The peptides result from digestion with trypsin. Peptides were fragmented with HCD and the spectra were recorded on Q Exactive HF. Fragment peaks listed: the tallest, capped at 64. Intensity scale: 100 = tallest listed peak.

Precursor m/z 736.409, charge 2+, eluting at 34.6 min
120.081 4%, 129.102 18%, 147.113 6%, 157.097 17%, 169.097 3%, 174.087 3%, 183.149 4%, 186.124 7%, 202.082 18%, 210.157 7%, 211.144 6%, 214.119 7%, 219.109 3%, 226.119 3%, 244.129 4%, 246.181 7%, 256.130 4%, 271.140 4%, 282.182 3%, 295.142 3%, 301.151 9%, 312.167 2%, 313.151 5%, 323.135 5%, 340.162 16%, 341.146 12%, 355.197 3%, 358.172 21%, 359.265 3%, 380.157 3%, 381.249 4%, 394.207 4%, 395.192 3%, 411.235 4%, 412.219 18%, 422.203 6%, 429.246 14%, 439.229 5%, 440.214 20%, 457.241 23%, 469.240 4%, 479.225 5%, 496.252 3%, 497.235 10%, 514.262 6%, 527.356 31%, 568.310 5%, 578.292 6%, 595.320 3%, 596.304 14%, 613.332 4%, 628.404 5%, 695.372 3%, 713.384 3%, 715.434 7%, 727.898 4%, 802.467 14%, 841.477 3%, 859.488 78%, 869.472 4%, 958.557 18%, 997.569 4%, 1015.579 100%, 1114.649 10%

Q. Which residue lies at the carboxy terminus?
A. Lysine, symbol K.

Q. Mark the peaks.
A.
147.113	y1
246.181	y2
359.265	y3
527.356	y5
628.404	y6
715.434	y7
802.467	y8
859.488	y9
958.557	y10
1015.579	y11
1114.649	y12
157.097	b2
244.129	b3
358.172	b4
457.241	b5
514.262	b6
613.332	b7
841.477	y9-H2O
997.569	y11-H2O
226.119	b3-H2O
340.162	b4-H2O
341.146	b4-NH3
439.229	b5-H2O
440.214	b5-NH3
496.252	b6-H2O
497.235	b6-NH3
595.320	b7-H2O
596.304	b7-NH3
129.102	a2
429.246	a5
727.898	precursor-NH3++
169.097	PA internal
174.087	SN-CO internal
186.124	NV-CO internal
202.082	SN internal
214.119	NV internal
271.140	NVG internal
282.182	PAL internal
301.151	VSN internal
381.249	PALV internal

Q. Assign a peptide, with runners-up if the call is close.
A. GVSNVGVGSSTPALVK 0.99

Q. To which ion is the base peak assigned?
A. Identity of m/z 1015.579: y11 - the last 11 residues (GVGSSTPALVK), charge 1+.

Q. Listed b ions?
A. b2, b3, b4, b5, b6 and b7.

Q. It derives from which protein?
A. Sporulation protein SpoIID (spoIID, P73193), residues 60 to 75.